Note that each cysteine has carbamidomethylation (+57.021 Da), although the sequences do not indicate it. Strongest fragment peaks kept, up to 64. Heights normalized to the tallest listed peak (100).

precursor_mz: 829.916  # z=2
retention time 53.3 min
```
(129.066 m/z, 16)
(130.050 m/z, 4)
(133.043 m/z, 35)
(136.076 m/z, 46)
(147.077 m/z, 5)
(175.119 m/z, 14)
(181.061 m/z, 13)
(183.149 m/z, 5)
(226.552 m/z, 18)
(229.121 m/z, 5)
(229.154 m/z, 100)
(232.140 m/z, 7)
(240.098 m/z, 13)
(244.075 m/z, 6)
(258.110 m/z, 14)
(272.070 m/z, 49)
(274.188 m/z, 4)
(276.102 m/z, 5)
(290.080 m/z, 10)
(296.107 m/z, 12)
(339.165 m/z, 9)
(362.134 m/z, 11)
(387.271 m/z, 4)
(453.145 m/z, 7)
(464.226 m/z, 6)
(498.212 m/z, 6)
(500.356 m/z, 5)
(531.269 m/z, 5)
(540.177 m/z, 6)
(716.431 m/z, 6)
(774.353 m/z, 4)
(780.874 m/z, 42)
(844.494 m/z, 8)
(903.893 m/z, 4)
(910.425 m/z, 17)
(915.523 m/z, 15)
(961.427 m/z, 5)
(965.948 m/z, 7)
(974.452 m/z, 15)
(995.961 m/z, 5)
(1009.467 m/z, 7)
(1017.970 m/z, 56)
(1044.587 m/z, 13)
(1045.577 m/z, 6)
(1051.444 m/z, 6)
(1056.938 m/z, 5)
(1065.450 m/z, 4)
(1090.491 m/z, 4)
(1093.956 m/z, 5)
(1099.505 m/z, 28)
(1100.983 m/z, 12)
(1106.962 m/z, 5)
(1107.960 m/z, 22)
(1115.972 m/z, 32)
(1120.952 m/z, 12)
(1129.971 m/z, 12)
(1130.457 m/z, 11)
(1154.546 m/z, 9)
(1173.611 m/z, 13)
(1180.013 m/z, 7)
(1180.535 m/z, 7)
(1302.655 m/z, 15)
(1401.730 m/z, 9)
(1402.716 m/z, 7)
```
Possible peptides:
- EQVEEEAQTDIIVR (70%)
- EQVEEEAQTDLIVR (25%)
Mass alone cannot separate the I and L versions.
Observed mass: 1657.817 Da
Explained peaks for the leading candidate: 175.119: y1 | 274.188: y2 | 387.271: y3 | 500.356: y4 | 716.431: y6 | 844.494: y7 | 915.523: y8 | 1044.587: y9 | 1173.611: y10 | 1302.655: y11 | 1401.730: y12 | 258.110: b2 | 240.098: b2-H2O | 339.165: b3-H2O

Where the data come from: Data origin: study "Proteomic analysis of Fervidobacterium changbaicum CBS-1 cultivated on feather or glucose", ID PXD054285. The sample was obtained from Fervidobacterium changbaicum. Experimental condition: strain: CBS-1; genome: CP026721. Enzyme: trypsin. Measurements were performed with Orbitrap Exploris 480 as the instrument.